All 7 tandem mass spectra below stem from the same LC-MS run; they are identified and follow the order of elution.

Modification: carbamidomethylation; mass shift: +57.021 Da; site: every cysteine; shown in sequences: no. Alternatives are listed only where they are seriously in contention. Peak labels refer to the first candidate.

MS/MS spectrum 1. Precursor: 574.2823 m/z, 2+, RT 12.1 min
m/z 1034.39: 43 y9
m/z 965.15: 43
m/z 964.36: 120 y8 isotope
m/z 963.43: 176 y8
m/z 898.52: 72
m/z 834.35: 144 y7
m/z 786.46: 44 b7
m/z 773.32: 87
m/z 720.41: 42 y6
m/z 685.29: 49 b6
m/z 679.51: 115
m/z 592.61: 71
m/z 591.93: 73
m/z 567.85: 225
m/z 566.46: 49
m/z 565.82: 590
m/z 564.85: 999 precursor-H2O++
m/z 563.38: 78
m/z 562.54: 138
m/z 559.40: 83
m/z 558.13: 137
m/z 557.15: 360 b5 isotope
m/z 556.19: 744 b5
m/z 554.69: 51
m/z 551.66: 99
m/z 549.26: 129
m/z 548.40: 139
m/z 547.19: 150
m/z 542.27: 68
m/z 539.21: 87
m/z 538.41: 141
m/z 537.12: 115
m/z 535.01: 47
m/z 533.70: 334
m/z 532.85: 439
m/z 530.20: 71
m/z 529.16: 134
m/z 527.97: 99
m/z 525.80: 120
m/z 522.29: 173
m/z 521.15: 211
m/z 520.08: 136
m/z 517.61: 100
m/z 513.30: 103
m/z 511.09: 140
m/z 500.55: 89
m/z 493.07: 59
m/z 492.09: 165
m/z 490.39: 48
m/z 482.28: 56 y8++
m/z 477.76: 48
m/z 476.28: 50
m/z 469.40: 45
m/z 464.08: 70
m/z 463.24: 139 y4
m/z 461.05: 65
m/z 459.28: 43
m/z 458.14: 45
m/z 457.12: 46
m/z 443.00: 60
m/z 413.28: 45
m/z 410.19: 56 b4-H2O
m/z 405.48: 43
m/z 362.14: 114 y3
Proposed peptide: IAENQETSQK (99%)
PTMs: none
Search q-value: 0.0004
Observed mass: 1146.550 Da

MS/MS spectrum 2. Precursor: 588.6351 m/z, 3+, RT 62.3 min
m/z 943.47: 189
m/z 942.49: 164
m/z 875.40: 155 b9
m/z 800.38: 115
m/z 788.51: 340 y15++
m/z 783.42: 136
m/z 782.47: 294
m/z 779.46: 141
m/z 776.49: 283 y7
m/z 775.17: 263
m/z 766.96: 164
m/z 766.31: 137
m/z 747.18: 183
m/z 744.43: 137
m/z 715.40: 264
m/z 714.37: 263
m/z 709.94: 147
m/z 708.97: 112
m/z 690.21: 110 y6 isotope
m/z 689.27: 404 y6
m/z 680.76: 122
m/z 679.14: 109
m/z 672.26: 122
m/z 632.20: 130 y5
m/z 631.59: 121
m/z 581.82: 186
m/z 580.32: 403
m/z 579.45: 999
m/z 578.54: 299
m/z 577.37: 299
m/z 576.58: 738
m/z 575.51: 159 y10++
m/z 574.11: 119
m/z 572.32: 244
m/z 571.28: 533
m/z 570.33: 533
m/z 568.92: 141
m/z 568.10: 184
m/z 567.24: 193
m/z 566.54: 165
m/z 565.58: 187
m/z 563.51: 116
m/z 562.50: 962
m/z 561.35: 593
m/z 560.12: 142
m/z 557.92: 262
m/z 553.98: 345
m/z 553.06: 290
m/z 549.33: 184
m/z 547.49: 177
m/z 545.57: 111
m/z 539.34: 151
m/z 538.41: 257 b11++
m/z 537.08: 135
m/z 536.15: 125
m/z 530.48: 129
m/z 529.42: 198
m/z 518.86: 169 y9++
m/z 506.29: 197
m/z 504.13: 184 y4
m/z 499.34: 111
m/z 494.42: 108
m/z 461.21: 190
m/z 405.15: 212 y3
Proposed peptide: STAGGQILFLSGQVDDR (99%)
PTMs: none
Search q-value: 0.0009
Observed mass: 1762.883 Da

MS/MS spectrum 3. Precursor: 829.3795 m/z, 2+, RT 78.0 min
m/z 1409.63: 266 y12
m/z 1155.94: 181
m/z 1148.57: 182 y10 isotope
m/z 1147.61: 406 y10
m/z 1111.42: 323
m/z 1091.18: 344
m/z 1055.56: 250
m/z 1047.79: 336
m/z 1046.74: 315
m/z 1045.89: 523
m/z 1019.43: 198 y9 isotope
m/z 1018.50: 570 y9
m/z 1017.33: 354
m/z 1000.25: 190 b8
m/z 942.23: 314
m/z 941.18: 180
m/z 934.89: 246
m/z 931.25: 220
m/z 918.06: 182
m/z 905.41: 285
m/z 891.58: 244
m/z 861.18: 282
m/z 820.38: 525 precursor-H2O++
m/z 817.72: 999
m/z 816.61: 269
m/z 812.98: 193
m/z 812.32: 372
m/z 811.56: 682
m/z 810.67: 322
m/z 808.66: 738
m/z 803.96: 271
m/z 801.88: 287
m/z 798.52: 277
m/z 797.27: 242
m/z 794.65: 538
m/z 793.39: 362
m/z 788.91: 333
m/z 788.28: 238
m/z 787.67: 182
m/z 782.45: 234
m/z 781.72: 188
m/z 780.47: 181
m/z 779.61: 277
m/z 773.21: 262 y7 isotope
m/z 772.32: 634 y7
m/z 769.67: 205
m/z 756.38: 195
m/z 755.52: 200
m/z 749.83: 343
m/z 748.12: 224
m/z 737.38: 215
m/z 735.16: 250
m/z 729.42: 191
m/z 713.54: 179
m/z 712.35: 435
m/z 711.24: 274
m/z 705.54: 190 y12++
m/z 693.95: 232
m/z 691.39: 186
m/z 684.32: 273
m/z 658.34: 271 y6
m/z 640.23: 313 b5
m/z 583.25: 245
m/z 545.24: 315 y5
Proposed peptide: TFDFEDMNLDAALR (99%)
PTMs: none
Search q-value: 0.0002
Observed mass: 1656.744 Da

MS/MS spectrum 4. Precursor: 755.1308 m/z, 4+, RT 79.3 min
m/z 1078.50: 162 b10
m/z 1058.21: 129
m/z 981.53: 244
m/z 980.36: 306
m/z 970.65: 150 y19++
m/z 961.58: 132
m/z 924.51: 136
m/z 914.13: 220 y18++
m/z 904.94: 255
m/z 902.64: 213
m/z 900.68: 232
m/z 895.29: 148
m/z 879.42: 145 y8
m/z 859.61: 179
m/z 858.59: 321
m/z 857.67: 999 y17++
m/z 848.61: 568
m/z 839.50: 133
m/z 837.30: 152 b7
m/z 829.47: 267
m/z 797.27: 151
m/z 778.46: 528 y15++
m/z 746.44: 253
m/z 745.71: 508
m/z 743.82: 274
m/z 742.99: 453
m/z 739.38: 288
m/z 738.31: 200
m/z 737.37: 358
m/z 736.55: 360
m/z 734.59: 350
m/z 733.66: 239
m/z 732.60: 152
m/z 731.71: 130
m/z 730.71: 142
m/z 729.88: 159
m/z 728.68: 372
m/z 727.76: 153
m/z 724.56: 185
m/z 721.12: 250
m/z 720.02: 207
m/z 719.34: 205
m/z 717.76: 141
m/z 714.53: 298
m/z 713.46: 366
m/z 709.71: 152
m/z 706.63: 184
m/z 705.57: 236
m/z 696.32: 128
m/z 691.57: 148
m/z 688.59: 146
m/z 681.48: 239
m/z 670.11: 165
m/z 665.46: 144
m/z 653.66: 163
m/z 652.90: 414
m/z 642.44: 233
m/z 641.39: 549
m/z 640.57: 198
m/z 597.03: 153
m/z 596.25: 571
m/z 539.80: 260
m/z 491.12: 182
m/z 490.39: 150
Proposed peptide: YMDNDVVAAVILGTGTNAAYVEHANAIPK (90%)
PTMs: none
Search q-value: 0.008
Observed mass: 3016.494 Da

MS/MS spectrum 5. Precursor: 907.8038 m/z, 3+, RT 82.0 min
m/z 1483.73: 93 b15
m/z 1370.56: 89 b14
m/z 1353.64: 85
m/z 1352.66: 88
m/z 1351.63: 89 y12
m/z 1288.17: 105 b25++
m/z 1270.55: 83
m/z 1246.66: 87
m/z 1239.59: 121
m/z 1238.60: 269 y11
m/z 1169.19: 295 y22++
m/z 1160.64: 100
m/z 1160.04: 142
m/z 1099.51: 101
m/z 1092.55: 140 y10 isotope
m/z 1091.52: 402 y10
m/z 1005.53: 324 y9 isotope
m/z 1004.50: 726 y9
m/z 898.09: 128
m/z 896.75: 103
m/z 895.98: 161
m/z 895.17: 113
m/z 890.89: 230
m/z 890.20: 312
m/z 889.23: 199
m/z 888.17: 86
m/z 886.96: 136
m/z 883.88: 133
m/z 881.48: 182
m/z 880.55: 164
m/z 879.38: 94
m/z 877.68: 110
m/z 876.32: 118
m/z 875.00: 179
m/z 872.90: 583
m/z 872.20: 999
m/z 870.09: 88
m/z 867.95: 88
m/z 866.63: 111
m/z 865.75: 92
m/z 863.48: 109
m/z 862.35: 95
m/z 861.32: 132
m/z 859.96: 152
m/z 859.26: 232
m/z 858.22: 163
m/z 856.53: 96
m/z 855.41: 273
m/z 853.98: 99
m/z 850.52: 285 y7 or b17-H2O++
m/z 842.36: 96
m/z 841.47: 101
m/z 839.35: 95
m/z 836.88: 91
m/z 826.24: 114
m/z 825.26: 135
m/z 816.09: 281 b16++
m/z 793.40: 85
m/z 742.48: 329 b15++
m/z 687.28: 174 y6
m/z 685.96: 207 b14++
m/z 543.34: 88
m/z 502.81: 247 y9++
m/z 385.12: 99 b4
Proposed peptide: LSALPVDSEGSSNLLFSPGYIDVNVK (90%)
PTMs: none
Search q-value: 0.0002
Observed mass: 2720.390 Da

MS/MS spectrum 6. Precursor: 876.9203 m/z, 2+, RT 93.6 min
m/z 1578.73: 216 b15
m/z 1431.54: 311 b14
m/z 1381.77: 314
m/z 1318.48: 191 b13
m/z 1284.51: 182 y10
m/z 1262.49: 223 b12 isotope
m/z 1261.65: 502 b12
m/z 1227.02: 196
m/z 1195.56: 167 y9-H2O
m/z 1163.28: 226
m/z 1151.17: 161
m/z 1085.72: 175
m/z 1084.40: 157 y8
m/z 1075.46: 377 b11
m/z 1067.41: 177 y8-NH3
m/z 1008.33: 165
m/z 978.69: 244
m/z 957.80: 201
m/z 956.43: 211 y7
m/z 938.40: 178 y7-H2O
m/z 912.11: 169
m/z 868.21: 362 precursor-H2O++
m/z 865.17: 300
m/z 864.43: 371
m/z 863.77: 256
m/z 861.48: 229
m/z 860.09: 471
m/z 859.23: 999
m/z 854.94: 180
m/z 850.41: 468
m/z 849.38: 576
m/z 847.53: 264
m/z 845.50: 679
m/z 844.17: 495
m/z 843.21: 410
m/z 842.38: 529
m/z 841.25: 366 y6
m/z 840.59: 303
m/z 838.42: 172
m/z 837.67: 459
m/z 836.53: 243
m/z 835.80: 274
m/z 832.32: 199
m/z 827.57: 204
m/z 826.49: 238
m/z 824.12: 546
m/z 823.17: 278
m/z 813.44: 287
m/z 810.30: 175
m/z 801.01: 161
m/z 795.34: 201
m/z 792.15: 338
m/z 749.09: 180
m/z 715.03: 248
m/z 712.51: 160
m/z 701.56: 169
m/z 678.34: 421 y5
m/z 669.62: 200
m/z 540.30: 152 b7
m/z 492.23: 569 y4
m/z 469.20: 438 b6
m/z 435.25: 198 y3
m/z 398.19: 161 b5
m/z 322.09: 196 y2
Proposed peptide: [+42.0106]-AAAAAAAEQDYWGLFR (99%)
PTMs: acetylation on the N-terminus
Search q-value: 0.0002
Observed mass: 1751.826 Da

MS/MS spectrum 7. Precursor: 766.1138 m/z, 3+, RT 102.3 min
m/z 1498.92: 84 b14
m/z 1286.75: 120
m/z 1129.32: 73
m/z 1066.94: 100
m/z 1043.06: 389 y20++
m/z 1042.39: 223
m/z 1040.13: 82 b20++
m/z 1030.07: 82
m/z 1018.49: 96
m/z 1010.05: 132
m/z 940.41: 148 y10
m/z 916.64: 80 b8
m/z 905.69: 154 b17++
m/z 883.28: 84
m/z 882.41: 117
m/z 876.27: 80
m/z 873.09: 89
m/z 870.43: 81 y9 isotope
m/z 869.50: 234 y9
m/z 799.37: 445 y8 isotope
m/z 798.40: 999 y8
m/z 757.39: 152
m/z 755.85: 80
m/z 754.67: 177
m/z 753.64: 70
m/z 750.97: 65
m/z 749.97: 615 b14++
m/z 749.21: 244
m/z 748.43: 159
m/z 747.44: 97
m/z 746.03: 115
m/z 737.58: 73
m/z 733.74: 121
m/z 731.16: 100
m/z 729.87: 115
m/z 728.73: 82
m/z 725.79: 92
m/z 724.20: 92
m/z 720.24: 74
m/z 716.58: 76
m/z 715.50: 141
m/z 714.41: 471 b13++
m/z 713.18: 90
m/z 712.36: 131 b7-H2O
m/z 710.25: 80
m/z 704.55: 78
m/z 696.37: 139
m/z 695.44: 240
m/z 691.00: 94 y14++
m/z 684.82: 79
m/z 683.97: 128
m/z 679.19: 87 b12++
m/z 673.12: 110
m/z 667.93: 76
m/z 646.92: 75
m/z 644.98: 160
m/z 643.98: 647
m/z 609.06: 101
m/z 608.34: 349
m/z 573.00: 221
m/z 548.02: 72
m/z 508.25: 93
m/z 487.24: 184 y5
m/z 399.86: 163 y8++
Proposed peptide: LVPPPLLWLVVEAAPDVPATAK (90%)
PTMs: none
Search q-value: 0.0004
Observed mass: 2295.320 Da

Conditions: Cleaved with trypsin. Ion dissociation was performed by CID. The fragment scans are low resolution (about ±0.5 m/z).